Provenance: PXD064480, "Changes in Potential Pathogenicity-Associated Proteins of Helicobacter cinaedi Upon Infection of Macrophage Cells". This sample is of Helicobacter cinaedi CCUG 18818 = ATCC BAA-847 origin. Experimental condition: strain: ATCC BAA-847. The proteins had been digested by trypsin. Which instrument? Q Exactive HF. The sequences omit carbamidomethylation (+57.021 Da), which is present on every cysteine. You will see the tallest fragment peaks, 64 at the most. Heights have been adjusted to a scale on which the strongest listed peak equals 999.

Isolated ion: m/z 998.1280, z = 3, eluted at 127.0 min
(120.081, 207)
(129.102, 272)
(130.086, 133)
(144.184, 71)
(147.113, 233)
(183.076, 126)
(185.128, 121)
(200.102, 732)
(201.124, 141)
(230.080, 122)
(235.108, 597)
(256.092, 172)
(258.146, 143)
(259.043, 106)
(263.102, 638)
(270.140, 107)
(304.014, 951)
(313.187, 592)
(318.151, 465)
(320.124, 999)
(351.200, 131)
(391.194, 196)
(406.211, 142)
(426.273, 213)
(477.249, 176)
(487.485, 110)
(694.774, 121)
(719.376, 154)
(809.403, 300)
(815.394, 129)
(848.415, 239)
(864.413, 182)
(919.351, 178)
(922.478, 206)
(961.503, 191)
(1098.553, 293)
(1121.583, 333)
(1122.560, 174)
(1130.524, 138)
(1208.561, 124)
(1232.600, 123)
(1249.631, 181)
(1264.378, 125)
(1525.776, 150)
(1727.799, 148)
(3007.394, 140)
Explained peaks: {"y1": 147.113, "y3": 406.211, "y4": 477.249, "y6": 719.376, "y7": 848.415, "y8": 961.503, "y9": 1098.553, "y13": 1525.776, "y15": 1727.799, "y15++": 864.413, "y22++": 1208.561, "b2": 263.102, "b3": 320.124, "y1-H2O": 129.102, "y1-NH3": 130.086, "y2-NH3": 258.146, "a2": 235.108, "internal-MVS": 318.151, "Imm-F": 120.081}
Best match: DFGVGTDTGNAMVSDNVDVHIELEAMQK
Probability: 90%
Competing matches: nothing close
Modifications: none
Error: +1.1 ppm
Intensity explained: 48%
Protein match: YceI-like domain protein (HCBAA847_0086, A0AAI8QF86)
Taxon: Helicobacter cinaedi
Precursor neutral mass: 2991.362 Da
Order taken from the database: D1-F2, V4-T6, D7-V13, S14-D15, N16-V19, L23-E24, M26-Q27
Further peaks fit a co-eluting peptide: AQILPGDDASNFDLSSLQAQLSEELGFK (3+), giving b2 200.102, b3 313.187, y3 351.200, b4 426.273, y7 809.403, y10 1121.583